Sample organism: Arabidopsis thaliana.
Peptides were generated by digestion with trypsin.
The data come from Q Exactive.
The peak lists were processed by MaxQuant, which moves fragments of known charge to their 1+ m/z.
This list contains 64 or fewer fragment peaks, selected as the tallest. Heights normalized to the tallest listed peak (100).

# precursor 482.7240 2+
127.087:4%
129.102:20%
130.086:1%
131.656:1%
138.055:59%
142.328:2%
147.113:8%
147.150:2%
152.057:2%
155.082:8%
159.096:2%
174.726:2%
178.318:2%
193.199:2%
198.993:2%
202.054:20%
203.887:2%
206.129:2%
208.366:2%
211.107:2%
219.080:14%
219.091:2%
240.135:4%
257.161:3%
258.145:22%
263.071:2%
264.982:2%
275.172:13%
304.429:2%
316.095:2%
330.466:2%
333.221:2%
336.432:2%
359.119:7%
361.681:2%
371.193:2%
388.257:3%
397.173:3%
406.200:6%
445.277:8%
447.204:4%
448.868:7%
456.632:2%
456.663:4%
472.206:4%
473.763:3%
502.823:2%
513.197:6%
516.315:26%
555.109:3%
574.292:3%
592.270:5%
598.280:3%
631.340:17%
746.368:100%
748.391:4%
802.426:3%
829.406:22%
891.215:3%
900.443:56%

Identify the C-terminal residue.
Residue: lysine (K).

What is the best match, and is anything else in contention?
* AM[+15.9949]DDAGLQK	confident

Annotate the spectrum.
- y1-H2O, 129.102
- y1-NH3, 130.086
- y1, 147.113
- b2-CH4SO, 155.082
- b2, 219.080
- y2-H2O, 257.161
- y2-NH3, 258.145
- internal-M[+15.9949]D, 263.071
- y2, 275.172
- b3-H2O, 316.095
- internal-DDAG, 359.119
- y3, 388.257
- y4, 445.277
- y8++, 447.204
- b6-CH4SO, 513.197
- y5, 516.315
- y6, 631.340
- y7, 746.368
- y8-CH4SO, 829.406